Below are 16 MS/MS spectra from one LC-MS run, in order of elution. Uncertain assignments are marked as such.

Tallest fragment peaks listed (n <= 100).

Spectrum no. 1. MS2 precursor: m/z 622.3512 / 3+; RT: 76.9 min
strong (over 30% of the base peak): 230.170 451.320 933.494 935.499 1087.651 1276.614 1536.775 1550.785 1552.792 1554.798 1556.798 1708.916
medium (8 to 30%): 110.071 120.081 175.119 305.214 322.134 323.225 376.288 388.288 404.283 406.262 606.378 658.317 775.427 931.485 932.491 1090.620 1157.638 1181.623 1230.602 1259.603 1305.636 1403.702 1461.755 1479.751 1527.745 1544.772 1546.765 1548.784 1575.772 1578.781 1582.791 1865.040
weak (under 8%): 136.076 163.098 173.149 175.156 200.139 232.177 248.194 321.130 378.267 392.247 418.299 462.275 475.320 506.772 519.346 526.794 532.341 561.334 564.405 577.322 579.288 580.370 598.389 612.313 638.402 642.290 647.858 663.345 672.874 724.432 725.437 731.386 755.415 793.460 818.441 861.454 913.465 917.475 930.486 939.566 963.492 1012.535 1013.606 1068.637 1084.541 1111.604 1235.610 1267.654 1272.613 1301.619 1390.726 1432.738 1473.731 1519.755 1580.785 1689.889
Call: no peptide assigned
Precursor neutral mass: 1864.032 Da

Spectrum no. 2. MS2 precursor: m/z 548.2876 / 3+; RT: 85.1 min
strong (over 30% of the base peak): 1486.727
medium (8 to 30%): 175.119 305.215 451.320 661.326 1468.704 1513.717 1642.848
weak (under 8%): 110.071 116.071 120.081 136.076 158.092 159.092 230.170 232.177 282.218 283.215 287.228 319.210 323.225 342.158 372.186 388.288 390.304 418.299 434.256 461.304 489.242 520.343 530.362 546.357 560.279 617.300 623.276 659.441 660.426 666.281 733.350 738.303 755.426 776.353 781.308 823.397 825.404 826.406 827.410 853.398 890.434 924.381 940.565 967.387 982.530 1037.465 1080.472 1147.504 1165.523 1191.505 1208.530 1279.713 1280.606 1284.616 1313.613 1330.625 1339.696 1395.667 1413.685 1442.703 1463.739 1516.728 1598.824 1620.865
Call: (+304.21)-LQIWDTAGQER and a sodium ion in place of a proton (+21.982 Da), position not fixed by the fragments
Reliability: uncertain, 60%
Alternatives: (+304.21)-LQLWDTAGQER and a sodium ion in place of a proton (+21.982 Da), position not fixed by the fragments - outside chance, 25%; anything else - outside chance, 15%
The sequence fits with Ile and with Leu.
Precursor neutral mass: 1641.841 Da
Peak identities for the leading candidate: 158.092: y1-NH3; 159.092: imm(W); 175.119: y1; 305.215: intact tag; 390.304: a1; 418.299: b1; 489.242: y4; 546.357: b2; 560.279: y5; 659.441: b3; 661.326: y6; 781.308: y7-NH3; 967.387: y8-NH3; 982.530: b5; 1080.472: y9-NH3; 1208.530: y10-NH3; 1339.696: b9; 1642.848: precursor

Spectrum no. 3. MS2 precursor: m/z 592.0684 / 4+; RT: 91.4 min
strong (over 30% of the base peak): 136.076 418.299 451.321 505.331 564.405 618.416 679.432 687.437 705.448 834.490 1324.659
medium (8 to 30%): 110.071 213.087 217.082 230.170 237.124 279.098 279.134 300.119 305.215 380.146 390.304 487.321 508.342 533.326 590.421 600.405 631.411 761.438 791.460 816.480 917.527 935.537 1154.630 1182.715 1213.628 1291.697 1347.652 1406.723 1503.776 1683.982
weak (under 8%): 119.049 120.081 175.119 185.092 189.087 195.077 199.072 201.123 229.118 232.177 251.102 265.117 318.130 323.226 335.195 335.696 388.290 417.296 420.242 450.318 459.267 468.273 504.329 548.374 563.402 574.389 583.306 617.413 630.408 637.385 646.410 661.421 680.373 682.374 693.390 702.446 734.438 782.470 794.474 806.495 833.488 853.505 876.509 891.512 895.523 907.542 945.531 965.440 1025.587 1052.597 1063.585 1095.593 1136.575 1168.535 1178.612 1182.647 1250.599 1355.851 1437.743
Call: (+304.21)-LDIDTPDIDIHGPEGK(+304.21) + a sodium ion in place of a proton (+21.982 Da) (site open)
Reliability: probable, 90%
Alternatives: none close
Precursor neutral mass: 2364.244 Da
Peak identities: 110.071: imm(H); 305.215: intact tag; 390.304: a1; 418.299: b1; 451.321: y1; 505.331: a2; 508.342: y2; 533.326: b2; 618.416: a3; 637.385: y3; 646.410: b3; 734.438: y4; 761.438: b4; 791.460: y5; 1178.612: y8; 1291.697: y9; 1324.659: b9; 1406.723: y10; 1437.743: b10; 1503.776: y11

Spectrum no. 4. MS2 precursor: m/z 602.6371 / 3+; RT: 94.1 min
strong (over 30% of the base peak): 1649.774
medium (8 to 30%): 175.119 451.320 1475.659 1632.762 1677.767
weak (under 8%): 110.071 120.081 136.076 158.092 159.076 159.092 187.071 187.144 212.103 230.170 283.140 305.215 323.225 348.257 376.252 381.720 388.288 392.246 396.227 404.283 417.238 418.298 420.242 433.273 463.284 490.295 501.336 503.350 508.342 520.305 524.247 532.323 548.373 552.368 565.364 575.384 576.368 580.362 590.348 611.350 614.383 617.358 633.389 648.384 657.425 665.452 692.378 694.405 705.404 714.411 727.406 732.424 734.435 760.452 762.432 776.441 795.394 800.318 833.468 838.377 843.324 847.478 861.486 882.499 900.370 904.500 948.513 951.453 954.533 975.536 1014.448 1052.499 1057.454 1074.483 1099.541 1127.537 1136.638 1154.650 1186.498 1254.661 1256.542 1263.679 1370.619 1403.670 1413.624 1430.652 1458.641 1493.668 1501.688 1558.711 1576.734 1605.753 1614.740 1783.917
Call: (+304.21)-AGGIETIANEFSDR + a sodium ion in place of a proton (+21.982 Da) (site open)
Reliability: probable, 90%
Alternatives: none close
Precursor neutral mass: 1804.889 Da
Peak identities: 120.081: imm(F); 158.092: y1-NH3; 175.119: y1; 305.215: intact tag; 348.257: a1; 376.252: b1; 433.273: b2; 490.295: b3; 524.247: y4; 714.411: b5-H2O; 732.424: b5; 833.468: b6; 843.324: y7-NH3; 1057.454: y9-NH3; 1074.483: y9; 1186.498: y10-NH3; 1413.624: y13-NH3; 1430.652: y13

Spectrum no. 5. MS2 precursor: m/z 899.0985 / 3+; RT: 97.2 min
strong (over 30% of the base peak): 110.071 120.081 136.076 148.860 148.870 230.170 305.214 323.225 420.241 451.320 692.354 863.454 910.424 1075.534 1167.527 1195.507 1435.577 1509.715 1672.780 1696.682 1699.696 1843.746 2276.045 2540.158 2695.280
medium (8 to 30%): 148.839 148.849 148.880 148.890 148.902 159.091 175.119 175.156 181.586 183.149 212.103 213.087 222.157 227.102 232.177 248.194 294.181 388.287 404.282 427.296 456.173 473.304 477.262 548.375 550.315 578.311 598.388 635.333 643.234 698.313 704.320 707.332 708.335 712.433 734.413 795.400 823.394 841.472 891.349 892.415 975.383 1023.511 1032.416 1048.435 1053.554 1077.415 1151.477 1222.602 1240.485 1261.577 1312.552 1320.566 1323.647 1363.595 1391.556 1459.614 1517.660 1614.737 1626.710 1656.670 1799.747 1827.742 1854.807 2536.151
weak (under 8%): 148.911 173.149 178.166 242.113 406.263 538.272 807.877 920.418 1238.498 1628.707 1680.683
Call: (+304.21)-DGTGGMSIYGETFPDENFK(+304.21) plus a sodium ion in place of a proton (+21.982 Da), site not determined
Reliability: probable, 90%
Alternatives: none close
Precursor neutral mass: 2694.274 Da
Peak identities: 120.081: imm(F); 136.076: imm(Y); 305.214: intact tag; 420.241: b1; 451.320: y1; 477.262: b2; 538.272: y6 2+; 550.315: a3; 578.311: b3; 598.388: y2; 635.333: b4; 692.354: b5; 712.433: y3; 795.400: a6; 823.394: b6; 841.472: y4; 892.415: b7-H2O; 910.424: b7; 1023.511: b8; 1075.534: y6; 1222.602: y7; 1323.647: y8; 1509.715: y10; 1672.780: y11; 1854.807: b15; 2276.045: y18; 2695.280: precursor

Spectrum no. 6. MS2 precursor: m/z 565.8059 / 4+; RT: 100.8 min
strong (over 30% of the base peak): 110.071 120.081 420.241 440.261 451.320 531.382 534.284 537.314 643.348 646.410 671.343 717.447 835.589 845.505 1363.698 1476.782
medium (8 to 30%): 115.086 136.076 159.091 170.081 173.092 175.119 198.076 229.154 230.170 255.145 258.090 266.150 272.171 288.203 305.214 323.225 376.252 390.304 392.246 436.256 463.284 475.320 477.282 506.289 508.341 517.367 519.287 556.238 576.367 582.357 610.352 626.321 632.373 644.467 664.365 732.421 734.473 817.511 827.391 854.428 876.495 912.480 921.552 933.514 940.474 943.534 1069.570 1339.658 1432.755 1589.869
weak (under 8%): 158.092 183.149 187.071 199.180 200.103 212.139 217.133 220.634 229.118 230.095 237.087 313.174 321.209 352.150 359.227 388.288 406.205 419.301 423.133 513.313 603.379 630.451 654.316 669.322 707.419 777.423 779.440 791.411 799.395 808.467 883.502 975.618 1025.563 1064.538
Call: (+304.21)-DNHLLGTFDLTGIPPAPR + a sodium ion in place of a proton (+21.982 Da) (site open)
Reliability: probable, 90%
Alternatives: none close
Precursor neutral mass: 2259.194 Da
Peak identities: 110.071: imm(H); 120.081: imm(F); 158.092: y1-NH3; 175.119: y1; 220.634: y4 2+; 255.145: y2-NH3; 266.150: int PPA; 272.171: y2; 305.214: intact tag; 352.150: int D(+21.98)LT; 392.246: a1; 420.241: b1; 440.261: y4; 506.289: a2; 519.287: b7-H2O 2+; 534.284: b2; 537.314: y5; 643.348: a3; 654.316: b3-NH3; 671.343: b3; 707.419: y7; 808.467: y8; 912.480: y17-NH3 2+; 921.552: y9; 1339.658: b9; 1363.698: y13; 1476.782: y14; 1589.869: y15

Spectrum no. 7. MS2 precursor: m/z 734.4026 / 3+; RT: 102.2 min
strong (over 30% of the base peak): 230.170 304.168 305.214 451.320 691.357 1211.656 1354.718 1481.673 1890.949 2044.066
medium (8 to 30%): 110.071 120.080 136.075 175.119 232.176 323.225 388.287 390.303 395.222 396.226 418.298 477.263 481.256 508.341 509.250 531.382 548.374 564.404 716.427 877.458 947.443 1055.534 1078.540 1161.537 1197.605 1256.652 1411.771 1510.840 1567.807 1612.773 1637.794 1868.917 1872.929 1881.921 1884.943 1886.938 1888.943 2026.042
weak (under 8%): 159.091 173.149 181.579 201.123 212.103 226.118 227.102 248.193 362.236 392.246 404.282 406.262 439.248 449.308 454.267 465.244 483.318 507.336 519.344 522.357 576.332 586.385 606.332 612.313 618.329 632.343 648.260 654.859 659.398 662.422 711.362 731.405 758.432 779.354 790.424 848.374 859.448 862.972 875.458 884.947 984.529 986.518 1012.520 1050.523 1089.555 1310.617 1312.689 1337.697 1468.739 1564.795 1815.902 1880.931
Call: (+304.21)-GDVDVSIPNIEGDLK(+304.21), carrying a sodium ion in place of a proton (+21.982 Da) at an undetermined site
Reliability: probable, 90%
Alternatives: none close
Precursor neutral mass: 2200.186 Da
Peak identities: 305.214: intact tag; 362.236: b1; 451.320: y1; 477.263: b2; 564.404: y2; 576.332: b3; 606.332: y8 2+; 691.357: b4; 758.432: y4; 790.424: b5; 859.448: b6-H2O; 862.972: y13 2+; 877.458: b6; 1211.656: y8; 1411.771: y10; 1510.840: y11; 1637.794: b13

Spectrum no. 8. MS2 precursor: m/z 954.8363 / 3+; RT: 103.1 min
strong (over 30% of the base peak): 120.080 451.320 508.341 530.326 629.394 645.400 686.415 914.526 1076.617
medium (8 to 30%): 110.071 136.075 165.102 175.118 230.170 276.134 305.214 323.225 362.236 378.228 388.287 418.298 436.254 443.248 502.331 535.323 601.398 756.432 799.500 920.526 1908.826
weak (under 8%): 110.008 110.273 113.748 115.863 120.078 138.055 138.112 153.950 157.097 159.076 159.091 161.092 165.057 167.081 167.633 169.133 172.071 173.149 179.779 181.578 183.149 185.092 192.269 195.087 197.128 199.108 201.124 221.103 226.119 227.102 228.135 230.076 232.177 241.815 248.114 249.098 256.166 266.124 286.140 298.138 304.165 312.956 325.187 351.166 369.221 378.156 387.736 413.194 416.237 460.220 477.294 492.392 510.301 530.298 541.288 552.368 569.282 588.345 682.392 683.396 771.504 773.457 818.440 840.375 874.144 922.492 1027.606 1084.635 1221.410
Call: (+304.21)-MAIGIDLGTTYSC(+57.02)VGVFQHGK(+304.21)
Reliability: probable, 90%
Alternatives: none close
Error: -6.8 ppm; Precursor neutral mass: 2861.487 Da
Peak identities: 110.071: imm(H); 120.080: imm(F); 136.075: imm(Y); 157.097: int VG; 159.076: int GT; 195.087: int HG; 256.166: int VGV; 266.124: int QH; 276.134: int FQ; 286.140: int GID; 304.165: int GVF; 305.214: intact tag; 413.194: int FQH; 436.254: b1; 451.320: y1; 508.341: y2; 510.301: y6 2+; 530.298: y7-NH3 2+; 588.345: y8 2+; 645.400: y3; 756.432: y4-NH3; 773.457: y4; 920.526: y5; 1076.617: y7

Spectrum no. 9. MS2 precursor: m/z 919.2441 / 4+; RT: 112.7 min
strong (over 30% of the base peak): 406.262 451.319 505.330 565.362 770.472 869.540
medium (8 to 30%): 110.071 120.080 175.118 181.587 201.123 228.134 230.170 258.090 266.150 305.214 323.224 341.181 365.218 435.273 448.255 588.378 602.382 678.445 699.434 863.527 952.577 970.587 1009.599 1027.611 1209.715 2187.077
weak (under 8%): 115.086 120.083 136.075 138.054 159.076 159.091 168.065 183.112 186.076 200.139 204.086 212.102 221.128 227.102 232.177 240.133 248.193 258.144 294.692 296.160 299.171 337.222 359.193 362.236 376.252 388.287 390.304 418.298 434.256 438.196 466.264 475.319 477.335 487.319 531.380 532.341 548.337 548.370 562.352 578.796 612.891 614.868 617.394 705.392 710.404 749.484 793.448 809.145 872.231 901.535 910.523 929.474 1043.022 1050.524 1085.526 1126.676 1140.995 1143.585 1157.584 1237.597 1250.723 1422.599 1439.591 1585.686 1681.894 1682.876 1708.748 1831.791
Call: (+304.21)-TVPPAVTGVTFLSGGQSEEEASINLNAINK(+304.21) + a sodium ion in place of a proton (+21.982 Da) (site open)
Reliability: probable, 90%
Alternatives: none close
Precursor neutral mass: 3672.947 Da
Peak identities: 120.080: imm(F); 159.076: int TG; 183.112: int VT-H2O; 200.139: int IN-CO; 201.123: int VT; 228.134: int IN; 240.133: int VTG-H2O; 258.144: int VTG; 266.150: int PPA; 299.171: int LNA; 305.214: intact tag; 359.193: int TGVT; 365.218: int VPPA; 406.262: b1; 451.319: y1; 466.264: int PPAVT; 477.335: a2; 487.319: b2-H2O; 505.330: b2; 548.337: y2-NH3; 565.362: y2; 602.382: b3; 678.445: y3; 699.434: b4; 749.484: y4; 770.472: b5; 863.527: y5; 869.540: b6; 929.474: y14 2+; 952.577: b7-H2O; 970.587: b7; 1009.599: b8-H2O; 1027.611: b8; 1050.524: y17 2+; 1085.526: y18-NH3 2+; 1126.676: b9; 1209.715: b10-H2O; 2187.077: y18

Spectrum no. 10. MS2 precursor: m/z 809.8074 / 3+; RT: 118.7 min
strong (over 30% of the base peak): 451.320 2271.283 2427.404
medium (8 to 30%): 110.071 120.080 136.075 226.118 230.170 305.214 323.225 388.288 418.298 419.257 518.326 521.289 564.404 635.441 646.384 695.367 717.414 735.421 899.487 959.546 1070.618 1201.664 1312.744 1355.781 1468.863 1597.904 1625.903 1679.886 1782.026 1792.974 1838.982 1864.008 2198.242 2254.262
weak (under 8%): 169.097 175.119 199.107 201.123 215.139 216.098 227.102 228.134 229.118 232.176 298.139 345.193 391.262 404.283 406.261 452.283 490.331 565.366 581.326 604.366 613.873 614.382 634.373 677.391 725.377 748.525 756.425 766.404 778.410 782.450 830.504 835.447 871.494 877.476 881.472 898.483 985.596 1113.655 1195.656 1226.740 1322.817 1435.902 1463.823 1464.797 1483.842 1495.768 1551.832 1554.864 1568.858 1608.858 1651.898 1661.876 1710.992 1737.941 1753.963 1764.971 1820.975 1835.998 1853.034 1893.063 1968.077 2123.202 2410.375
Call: no reliable match
Precursor neutral mass: 2426.400 Da

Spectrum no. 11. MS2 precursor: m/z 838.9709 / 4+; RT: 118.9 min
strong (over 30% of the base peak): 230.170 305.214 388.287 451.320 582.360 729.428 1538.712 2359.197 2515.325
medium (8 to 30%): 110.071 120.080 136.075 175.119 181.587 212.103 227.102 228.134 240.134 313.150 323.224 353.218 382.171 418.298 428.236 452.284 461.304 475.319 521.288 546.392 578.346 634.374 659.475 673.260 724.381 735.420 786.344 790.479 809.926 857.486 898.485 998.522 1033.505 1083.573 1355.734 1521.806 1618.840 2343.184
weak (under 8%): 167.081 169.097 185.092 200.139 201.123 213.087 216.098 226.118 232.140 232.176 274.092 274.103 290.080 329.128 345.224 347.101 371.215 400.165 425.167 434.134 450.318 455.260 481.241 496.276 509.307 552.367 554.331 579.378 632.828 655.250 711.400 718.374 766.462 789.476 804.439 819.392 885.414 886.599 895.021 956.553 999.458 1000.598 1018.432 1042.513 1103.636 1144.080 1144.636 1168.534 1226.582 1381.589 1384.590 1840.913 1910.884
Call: SGEC(+57.02)PAALVGGINLLLK(+304.21)PNTSVQFMK(+304.21)
Reliability: secure, 99%
Alternatives: none close
Error: +0.0 ppm; Precursor neutral mass: 3351.854 Da
Peak identities: 120.080: imm(F); 228.134: int GGI; 240.134: int PAA; 274.103: b3; 305.214: intact tag; 313.150: int PNT; 329.128: int C(+57.02)PA; 347.101: int GEC(+57.02); 353.218: int PAAL; 400.165: int C(+57.02)PAA; 434.134: b4; 451.320: y1; 452.284: int PAALV; 509.307: int PAALVG; 582.360: y2; 634.374: y11 3+; 655.250: b7-H2O; 659.475: int LLK(+304.21); 673.260: b7; 729.428: y3; 786.344: b8; 857.486: y4; 885.414: b9; 956.553: y5; 999.458: b11; 1144.636: y7; 1226.582: b13; 1355.734: y9

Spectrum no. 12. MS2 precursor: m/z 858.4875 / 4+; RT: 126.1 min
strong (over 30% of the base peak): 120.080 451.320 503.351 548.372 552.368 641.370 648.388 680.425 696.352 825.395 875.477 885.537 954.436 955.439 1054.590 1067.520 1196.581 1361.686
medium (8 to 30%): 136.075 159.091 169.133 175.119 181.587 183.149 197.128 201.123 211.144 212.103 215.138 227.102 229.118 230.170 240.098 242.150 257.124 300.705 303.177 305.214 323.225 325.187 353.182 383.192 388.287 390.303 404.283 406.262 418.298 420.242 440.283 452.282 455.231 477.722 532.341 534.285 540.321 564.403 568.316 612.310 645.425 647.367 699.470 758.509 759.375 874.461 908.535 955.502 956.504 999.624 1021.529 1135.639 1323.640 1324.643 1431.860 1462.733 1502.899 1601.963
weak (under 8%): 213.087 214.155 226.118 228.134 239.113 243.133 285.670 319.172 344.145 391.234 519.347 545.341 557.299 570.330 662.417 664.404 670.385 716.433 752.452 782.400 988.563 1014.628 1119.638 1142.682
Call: (+304.21)-INLLQQQIQVQGQLPPLM(+15.99)IPVFPPDQR
Reliability: favoured, 75%
Alternatives: (+304.21)-INLLQQQIQVQGQLP(+15.99)PLMIPVFPPDQR - outside chance, 5%; (+304.21)-INLLQQQIQVQGQLPP(+15.99)LMIPVFPPDQR - outside chance, 5%; anything else - outside chance, 15%
The fragments leave the site open.
Precursor neutral mass: 3429.921 Da
Peak identities for the leading candidate: 120.080: imm(F); 175.119: y1; 303.177: y2; 305.214: intact tag; 390.303: a1; 418.298: b1; 532.341: b2; 612.310: y5; 645.425: b3; 758.509: b4; 759.375: y6; 955.502: y8; 1014.628: b6; 1142.682: b7

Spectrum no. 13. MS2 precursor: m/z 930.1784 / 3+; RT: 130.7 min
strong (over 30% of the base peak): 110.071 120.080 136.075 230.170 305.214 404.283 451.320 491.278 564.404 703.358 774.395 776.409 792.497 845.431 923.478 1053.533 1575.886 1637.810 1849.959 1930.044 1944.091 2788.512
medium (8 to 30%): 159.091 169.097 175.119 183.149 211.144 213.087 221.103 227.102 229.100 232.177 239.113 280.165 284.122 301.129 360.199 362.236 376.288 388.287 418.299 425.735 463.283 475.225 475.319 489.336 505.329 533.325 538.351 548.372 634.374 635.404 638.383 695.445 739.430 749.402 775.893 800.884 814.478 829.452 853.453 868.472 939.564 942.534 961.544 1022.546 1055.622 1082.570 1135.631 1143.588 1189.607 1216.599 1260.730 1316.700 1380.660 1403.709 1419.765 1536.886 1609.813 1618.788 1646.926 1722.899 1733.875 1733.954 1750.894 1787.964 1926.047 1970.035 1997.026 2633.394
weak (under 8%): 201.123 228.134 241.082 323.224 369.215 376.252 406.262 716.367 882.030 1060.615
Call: unidentified
Precursor neutral mass: 2787.513 Da

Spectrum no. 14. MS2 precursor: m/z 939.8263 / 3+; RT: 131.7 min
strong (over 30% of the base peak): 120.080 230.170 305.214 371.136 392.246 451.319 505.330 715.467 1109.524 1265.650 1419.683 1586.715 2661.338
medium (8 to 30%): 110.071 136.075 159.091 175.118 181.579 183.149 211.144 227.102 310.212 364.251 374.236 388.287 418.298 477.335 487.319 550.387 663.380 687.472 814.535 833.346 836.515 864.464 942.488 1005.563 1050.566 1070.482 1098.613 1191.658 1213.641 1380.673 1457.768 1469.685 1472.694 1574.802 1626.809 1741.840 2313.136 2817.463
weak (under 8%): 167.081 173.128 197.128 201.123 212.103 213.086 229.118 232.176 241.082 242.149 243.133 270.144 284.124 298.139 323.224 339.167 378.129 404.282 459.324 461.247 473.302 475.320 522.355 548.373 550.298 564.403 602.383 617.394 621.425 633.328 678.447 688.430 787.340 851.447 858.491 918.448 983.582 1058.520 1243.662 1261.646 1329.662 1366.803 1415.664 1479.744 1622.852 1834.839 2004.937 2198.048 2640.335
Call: (+304.21)-SLPIVFDDFVDMEFGTGAVK(+304.21) plus a sodium ion in place of a proton (+21.982 Da), site not determined
Reliability: probable, 90%
Alternatives: none close
Precursor neutral mass: 2816.457 Da
Peak identities: 120.080: imm(F); 305.214: intact tag; 310.212: int PIV; 364.251: a1; 378.129: int FDD; 392.246: b1; 451.319: y1; 477.335: a2; 487.319: b2-H2O; 505.330: b2; 550.387: y2; 602.383: b3; 621.425: y3; 633.328: y9 2+; 678.447: y4; 687.472: a4; 715.467: b4; 814.535: b5; 836.515: y6; 983.582: y7; 1191.658: b8; 1265.650: y9; 1380.673: y10; 1479.744: y11; 1626.809: y12; 1741.840: y13; 2313.136: y18; 2817.463: precursor

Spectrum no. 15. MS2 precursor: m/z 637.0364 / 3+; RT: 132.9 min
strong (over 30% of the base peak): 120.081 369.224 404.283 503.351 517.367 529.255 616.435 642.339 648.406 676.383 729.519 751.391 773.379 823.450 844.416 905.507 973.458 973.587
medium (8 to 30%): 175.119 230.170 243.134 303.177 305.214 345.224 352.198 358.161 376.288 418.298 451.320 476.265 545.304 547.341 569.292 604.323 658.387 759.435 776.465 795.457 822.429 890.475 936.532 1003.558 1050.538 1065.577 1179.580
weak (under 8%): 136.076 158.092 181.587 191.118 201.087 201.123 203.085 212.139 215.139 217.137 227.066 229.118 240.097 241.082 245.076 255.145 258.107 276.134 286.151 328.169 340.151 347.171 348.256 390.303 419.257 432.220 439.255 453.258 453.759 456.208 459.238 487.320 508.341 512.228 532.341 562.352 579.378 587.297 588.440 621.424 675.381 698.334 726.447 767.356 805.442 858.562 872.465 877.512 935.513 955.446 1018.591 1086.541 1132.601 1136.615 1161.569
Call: (+304.21)-VVLLEDLAFQMGLR at M+1
Reliability: secure, 99%
Alternatives: none close
Precursor neutral mass: 1908.087 Da (M+1 peak)
Peak identities: 120.081: imm(F); 158.092: y1-NH3; 175.119: y1; 305.214: intact tag; 340.151: int LED-H2O; 345.224: y3; 347.171: int AFQ; 358.161: int LED; 376.288: a1; 404.283: b1; 459.238: y4-NH3; 476.265: y4; 503.351: b2; 587.297: y5-NH3; 588.440: a3; 604.323: y5; 616.435: b3; 729.519: b4; 751.391: y6; 822.429: y7; 858.562: b5; 935.513: y8; 973.587: b6; 1050.538: y9; 1161.569: y10-H2O; 1179.580: y10

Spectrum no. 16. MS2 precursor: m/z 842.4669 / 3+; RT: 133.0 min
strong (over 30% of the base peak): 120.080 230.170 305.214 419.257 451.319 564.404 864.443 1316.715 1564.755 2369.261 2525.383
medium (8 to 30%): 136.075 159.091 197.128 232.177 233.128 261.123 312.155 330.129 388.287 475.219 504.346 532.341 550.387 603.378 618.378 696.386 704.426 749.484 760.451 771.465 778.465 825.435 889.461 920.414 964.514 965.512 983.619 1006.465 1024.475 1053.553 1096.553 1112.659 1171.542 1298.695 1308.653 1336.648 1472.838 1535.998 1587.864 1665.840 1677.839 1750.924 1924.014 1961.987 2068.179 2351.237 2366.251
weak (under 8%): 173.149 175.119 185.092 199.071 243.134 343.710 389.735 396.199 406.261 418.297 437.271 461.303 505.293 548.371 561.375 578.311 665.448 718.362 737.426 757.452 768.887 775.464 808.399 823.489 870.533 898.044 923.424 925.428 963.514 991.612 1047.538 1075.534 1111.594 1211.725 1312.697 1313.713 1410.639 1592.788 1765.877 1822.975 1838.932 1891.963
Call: (+304.21)-NLATAYDNFVELVANLK(+304.21), carrying a sodium ion in place of a proton (+21.982 Da) at an undetermined site
Reliability: probable, 90%
Alternatives: none close
Precursor neutral mass: 2524.379 Da
Peak identities: 120.080: imm(F); 136.075: imm(Y); 305.214: intact tag; 419.257: b1; 451.319: y1; 504.346: a2; 532.341: b2; 564.404: y2; 603.378: b3; 704.426: b4; 749.484: y4; 757.452: b5-H2O; 775.464: b5; 1053.553: b7; 1112.659: y7; 1211.725: y8; 1472.838: y10; 1564.755: b11; 1587.864: y11; 1677.839: b12; 1750.924: y12; 1961.987: b15; 2525.383: precursor

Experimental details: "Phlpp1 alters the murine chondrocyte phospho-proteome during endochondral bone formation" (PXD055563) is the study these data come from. The specimen is from Mus musculus. Conditions of this sample: material: chondrocytes; extract: total protein (unenriched); fraction: 08. Digestion of the proteins employed trypsin. Acquisition instrument: Orbitrap Fusion Lumos.